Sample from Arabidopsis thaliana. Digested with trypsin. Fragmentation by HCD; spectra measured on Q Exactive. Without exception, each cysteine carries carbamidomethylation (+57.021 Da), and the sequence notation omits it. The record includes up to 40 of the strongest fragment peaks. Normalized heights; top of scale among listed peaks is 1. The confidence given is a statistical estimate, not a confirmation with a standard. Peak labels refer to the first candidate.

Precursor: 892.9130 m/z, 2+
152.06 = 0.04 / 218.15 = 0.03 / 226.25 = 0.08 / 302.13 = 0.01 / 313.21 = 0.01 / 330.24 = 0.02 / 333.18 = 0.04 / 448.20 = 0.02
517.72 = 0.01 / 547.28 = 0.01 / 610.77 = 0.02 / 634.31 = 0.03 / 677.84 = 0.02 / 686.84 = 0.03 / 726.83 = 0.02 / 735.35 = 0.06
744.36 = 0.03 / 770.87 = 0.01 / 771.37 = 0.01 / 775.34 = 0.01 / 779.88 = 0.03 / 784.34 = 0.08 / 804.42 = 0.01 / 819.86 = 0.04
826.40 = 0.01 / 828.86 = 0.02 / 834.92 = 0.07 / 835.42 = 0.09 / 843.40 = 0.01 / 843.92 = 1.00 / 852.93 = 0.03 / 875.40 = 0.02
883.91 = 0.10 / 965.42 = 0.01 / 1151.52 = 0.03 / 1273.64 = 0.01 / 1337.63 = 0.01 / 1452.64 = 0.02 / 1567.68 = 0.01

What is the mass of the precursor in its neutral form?
1783.811 Da = 2 × (m/z − 1.00728).

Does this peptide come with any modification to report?
Yes, the peptide is modified: phosphorylation on S3.

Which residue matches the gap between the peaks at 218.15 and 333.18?
Spacing 115.03 -> aspartate (D), residue mass 115.03.

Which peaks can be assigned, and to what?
[(218.15, "y2+ +AK"), (333.18, "y3+ +D"), (448.20, "y4+ +D"), (547.28, "y5+ +V"), (634.31, "y6+ +S"), (313.21, "b2+ +RR"), (965.42, "b7+"), (1151.52, "b9+ +SV"), (1337.63, "b11+ +SV"), (1452.64, "b12+ +D"), (726.83, "b12++"), (1567.68, "b13+ +D"), (784.34, "b13++"), (819.86, "b14++ +A"), (517.72, "b8-H2O++"), (610.77, "b10-H2O++"), (677.84, "b12-H3PO4++"), (735.35, "b13-H3PO4++"), (775.34, "b13-H2O++"), (770.87, "b14-H3PO4++"), (843.92, "precursor-H3PO4++"), (883.91, "precursor-H2O++"), (302.13, "int. SVD"), (771.37, "b14-H3PO4++ M+1")]

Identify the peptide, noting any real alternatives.
RRS(ph)EENLSVSVDDAK
Certainty: 90%
Lower-ranked matches: RRSEENLS(ph)VSVDDAK (5%)